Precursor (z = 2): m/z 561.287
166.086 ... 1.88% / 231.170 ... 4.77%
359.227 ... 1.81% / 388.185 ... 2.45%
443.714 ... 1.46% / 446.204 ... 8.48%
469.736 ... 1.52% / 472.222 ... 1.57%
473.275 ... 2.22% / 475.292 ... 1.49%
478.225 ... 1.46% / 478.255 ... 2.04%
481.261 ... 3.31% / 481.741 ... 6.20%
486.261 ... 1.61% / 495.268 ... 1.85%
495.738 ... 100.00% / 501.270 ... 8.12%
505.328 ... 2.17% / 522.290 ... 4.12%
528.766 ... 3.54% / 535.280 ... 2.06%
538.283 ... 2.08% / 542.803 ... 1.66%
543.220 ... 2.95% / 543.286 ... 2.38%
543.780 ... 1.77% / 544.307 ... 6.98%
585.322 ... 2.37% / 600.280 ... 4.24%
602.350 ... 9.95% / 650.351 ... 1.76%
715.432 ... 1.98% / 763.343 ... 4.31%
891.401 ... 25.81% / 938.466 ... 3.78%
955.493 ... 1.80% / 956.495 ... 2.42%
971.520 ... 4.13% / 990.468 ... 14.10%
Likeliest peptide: M[+15.9949]PNIQYQVI, high
Elemental formula: C50H80N12O15S | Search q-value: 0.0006 | Taxon: Homo sapiens | Order taken from the database: M1-I4
Annotation: y2 231.17, y3 359.23, b4 472.22, y4 522.29, b5 600.28, y5 650.35, b6 763.34, b7 891.40, b8 990.47

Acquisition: The sample analysed here came from Homo sapiens. The sample: extract: HLA ligand immunoaffinity purification; method: Orbitrap Fusion Lumos DDA. No enzymatic digestion preceded the measurement of these peptides. Fragmentation | CID.